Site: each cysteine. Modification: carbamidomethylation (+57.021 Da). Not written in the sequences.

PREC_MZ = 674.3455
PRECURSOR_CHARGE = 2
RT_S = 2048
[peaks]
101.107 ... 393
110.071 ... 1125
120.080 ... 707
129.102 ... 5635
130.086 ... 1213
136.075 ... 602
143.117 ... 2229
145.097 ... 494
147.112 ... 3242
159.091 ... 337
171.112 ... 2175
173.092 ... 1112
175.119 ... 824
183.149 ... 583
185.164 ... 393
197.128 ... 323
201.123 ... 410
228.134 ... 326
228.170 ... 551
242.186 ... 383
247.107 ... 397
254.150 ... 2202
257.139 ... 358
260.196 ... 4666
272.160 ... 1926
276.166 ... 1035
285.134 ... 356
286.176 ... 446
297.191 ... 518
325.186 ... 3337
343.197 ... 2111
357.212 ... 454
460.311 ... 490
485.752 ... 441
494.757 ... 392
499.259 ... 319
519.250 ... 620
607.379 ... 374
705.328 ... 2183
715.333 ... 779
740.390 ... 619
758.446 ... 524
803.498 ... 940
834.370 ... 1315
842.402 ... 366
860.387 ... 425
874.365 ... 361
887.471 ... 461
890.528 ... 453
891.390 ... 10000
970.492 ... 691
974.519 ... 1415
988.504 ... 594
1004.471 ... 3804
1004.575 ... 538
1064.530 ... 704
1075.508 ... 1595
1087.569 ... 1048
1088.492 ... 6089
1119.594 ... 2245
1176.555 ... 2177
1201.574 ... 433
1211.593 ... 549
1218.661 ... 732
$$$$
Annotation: y1+ 175.119 | y2+ 276.166 | y4+ 519.250 | y5+ 705.328 | y6+ 834.370 | y7+ 891.390 | y8+ 1004.471 | y9+ 1075.508 | y10+ 1176.555 | b2+ 171.112 | b3+ 272.160 | b4+ 343.197 | y7-NH3+ 874.365 | b3-H2O+ 254.150 | b4-H2O+ 325.186 | a2+ 143.117 | int(TA-CO) 145.097 | int(TA) 173.092 | int(VT) 201.123 | int(TAI) 286.176 | imm(W) 159.091
Peptide call: AVTAIGEWNETR picked at isotope +1 (confidence 0.90) or [Gln->pyro-Glu]-QYVSENRIDIK (confidence 0.05)
The fragments do not clearly separate these candidates.
PTMs: none; Elemental formula: C58H91N17O20; Calculated mass: 1345.6626 Da; Share of listed intensity explained: 48%
Probable second peptide in the scan: KVDNSPVFTVIK (2+), giving y1+ 147.112 | b2+ 228.170 | y2+ 260.196 | y4+ 460.311 | y5+ 607.379 | b7+ 740.390 | y7+ 803.498 | y8+ 890.528 | b9+ 988.504 | y9+ 1004.575 | b10+ 1087.569 | y10+ 1119.594 | y11+ 1218.661

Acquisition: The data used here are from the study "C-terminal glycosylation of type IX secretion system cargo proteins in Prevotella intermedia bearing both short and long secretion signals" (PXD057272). Sample species: Prevotella intermedia ATCC 25611 = DSM 20706. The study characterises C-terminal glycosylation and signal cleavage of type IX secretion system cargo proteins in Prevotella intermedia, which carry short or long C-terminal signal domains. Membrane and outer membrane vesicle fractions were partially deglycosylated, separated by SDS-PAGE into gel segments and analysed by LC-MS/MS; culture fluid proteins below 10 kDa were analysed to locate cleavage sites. Sample conditions: strain: ATCC 25611; medium: brain-heart infusion and tryptic soy broth with hemin, vitamin K and cysteine; time: 24 h growth. Proteolysis was carried out with trypsin. Instrument for these spectra: Orbitrap Fusion Lumos.